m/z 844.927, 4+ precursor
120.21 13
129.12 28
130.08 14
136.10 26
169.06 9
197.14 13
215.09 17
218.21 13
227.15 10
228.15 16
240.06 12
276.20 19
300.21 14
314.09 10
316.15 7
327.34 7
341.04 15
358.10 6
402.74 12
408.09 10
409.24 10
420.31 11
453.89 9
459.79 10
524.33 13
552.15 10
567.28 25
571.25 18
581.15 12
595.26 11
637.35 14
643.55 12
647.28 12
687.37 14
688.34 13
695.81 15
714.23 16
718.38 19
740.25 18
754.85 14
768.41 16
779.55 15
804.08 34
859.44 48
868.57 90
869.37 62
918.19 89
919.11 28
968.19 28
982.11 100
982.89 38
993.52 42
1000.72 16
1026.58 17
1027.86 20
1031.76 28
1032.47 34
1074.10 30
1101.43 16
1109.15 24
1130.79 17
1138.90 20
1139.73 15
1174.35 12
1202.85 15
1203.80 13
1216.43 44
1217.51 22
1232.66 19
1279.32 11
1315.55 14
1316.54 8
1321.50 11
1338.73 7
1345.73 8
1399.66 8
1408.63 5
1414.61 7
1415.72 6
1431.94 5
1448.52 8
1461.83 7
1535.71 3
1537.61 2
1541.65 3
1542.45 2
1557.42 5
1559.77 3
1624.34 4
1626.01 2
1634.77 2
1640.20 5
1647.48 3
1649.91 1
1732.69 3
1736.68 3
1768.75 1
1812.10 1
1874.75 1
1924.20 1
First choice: RGLPQLGTLGAGNHYAEVQVVDEIYDEYAAK (very strong)
Modified residues: none | Elemental formula: C150H230N40O49 | Intensity explained: 44% | Bond coverage: 14 of 30 | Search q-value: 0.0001 | Protein: RNA-splicing ligase RtcB homolog (rtcb.L, Q05AW6) | Species: Xenopus laevis | Order not shown by the fragments: R1-L3, P4-Q5, L6-G10, A11-Y15, E23-I24, Y25-D26, E27-A29, A30-K31
Assignments:
y2 218.21
y5 581.15
y7 859.44
y9 1101.43
y10 1216.43
y11 1315.55
y12 1414.61
b3 327.34
b5 552.15
b10 993.52
b15 2+ 768.41
b16 2+ 804.08
b17 2+ 868.57
b18 2+ 918.19
b19 2+ 982.11
b20 2+ 1031.76
b22 2+ 1138.90
b2-NH3 197.14
b6-H2O 647.28
a6 637.35
a1 or y1-H2O 129.12
immonium Y 136.10
y10 iso1 1217.51
y11 iso1 1316.54
y12 iso1 1415.72

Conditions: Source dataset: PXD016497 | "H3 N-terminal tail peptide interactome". Biological source: Xenopus laevis. Conditions of this sample: material: egg extract; extract: biotinylated H3.3 N-terminal tail peptide pull-down, streptavidin beads. The proteins were cleaved with trypsin. Measured on Orbitrap Fusion (HCD). The fragment scans are low resolution (about ±0.5 m/z).